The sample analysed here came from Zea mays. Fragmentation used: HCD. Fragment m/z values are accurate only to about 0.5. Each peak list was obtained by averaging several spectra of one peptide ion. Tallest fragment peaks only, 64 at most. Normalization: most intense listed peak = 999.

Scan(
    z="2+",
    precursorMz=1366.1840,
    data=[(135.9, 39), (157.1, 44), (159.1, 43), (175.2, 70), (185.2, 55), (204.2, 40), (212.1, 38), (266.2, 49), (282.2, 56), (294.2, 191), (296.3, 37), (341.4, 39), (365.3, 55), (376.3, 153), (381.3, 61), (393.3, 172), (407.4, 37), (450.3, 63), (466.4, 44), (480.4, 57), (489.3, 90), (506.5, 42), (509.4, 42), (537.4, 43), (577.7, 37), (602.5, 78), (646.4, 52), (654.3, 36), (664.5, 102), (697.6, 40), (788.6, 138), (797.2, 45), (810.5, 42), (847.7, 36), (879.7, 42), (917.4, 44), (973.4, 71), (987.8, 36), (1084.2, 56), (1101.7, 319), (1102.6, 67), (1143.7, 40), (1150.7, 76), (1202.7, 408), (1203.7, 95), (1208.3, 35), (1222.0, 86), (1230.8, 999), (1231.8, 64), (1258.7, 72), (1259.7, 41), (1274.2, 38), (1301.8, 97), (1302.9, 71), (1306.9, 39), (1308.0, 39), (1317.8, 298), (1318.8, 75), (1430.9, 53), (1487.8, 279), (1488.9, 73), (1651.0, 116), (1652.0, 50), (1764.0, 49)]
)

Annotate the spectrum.
175.2 y1
376.3 y3
489.3 y4
602.5 y5
788.6 y7
1101.7 y10
1202.7 y11
1317.8 y12
1430.9 y13
1487.8 y14
1651.0 y15
1764.0 y16
1084.2 y20++
1230.8 y23++
1274.2 y24++
185.2 b2
466.4 b5
664.5 b7
1301.8 b13
646.4 b7-H2O
341.4 a4
537.4 a6
1102.6 y10 iso1
1203.7 y11 iso1
1302.9 b13 iso1
1318.8 y12 iso1
1488.9 y14 iso1
1652.0 y15 iso1

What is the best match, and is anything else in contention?
* IASPPVVGSC[+57.0215]LYGIDTPSEGELISNR [firm, 99%]

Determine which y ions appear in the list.
y1, y3, y4, y5, y7, y10, y11, y12, y13, y14, y15, y16, y20, y23 and y24.

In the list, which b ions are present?
b2, b5, b7 and b13.